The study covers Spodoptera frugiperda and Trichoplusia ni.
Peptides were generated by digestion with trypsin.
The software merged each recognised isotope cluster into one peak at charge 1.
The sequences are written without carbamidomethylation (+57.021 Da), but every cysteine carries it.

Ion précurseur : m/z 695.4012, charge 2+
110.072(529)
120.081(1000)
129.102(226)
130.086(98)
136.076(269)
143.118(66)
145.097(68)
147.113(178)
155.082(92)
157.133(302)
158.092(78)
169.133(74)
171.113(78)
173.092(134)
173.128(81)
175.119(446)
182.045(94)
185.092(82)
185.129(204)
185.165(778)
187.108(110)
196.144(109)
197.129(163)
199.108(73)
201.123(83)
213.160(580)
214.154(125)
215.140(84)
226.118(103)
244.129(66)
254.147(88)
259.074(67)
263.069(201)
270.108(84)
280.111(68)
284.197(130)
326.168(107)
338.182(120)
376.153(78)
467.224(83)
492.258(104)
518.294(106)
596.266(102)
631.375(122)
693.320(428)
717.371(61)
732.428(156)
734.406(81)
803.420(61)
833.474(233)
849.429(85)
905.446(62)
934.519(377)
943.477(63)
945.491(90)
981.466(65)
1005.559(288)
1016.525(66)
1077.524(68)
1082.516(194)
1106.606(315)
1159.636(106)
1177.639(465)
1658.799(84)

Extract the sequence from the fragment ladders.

A precursor at m/z 695.4012 with charge 2+ means a neutral mass of 1388.788 Da.

y series, reading in from the C-terminus, initial value water plus a proton (19.018):
y1 175.119: +156.101 = R
y 518.294: +343.175 = a stretch that the mass alone does not identify
y 631.375: +113.081 = L/I
y 732.428: +101.053 = T
y 833.474: +101.046 = T
y 934.519: +101.045 = T
y 1005.559: +71.040 = A
y 1106.606: +101.047 = T
y 1177.639: +71.033 = A
How far from the last y ion to MH+? 212.16 = a mass that would fit L/I + V

Take a proton (1.007) as the start and read the b series from the N-terminus:
b2 213.160: +212.153 = a mass that would fit L/I + V
b3 284.197: +71.037 = A

Putting the steps together: (212.153 Da)ATATTTL(343.175 Da)R. This is not a full sequence. Each L may be isoleucine.

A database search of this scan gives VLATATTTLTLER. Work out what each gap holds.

VL weighs 212.152, for the gap of 212.153.
TLE weighs 343.174, for the gap of 343.175.
Whole peptide: calculated 1388.787 Da, measured 1388.788.

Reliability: 99%
Annotation: 185.165: a2, 213.160: b2, 1177.639: y11, 175.119: y1, 934.519: y8, 1106.606: y10, 1005.559: y9, 833.474: y7, 732.428: y6, 284.197: b3, 631.375: y5, 518.294: y4, 1159.636: y11-H2O, 226.118: int ATA-H2O, 158.092: y1-NH3, 244.129: int ATA